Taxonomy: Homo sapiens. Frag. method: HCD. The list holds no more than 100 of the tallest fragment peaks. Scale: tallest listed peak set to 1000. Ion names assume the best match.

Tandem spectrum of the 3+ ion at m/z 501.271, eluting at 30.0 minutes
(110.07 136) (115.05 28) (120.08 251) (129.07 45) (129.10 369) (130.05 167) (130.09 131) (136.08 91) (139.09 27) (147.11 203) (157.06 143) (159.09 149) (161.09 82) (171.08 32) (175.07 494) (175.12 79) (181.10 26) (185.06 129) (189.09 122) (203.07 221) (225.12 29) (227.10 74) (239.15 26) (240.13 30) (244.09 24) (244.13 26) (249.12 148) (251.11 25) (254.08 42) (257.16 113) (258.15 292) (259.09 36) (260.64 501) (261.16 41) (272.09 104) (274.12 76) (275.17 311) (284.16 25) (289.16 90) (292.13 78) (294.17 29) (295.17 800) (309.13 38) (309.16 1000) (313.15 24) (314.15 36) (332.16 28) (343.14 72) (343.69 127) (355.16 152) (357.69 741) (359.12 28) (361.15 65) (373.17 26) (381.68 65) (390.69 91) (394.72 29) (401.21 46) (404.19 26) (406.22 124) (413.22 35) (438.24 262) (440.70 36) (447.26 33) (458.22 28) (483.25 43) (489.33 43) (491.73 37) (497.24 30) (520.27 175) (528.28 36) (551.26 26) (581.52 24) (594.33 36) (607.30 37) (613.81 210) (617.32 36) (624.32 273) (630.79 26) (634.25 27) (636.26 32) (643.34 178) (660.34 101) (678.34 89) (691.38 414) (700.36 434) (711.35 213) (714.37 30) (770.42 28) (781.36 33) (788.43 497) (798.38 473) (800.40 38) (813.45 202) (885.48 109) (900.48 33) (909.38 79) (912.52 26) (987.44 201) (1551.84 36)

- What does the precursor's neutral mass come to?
  1500.791 Da, from (m/z − 1.00728) × 3.

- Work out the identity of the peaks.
  - y(1), 147.11
- y(2), 261.16
- y(4), 447.26
- y(5), 594.33
- y(6), 691.38
- y(7), 788.43
- y(7)^2, 394.72
- y(8), 885.48
- b(2), 294.17
- b(4), 520.27
- b(4)^2, 260.64
- b(5), 617.32
- b(5)^2, 309.16
- b(6), 714.37
- b(6)^2, 357.69
- b(7)^2, 406.22
- b(9)^2, 528.28
- y(1)-18, 129.10
- y(1)-17, 130.09
- y(2)-17, 244.13
- y(7)-18, 770.42
- y(9)-17^2, 483.25
- int. PFS-18, 314.15
- int. PFS, 332.16
- imm. H, 110.07
- imm. F, 120.08

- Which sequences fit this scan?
  #1 HREPPPPPFSVNK 99%
Likely also present: DSSSWYQK (2+), giving b(2) 203.07, y(2) 275.17, y(3) 438.24, y(4) 624.32, y(5) 711.35, y(6) 798.38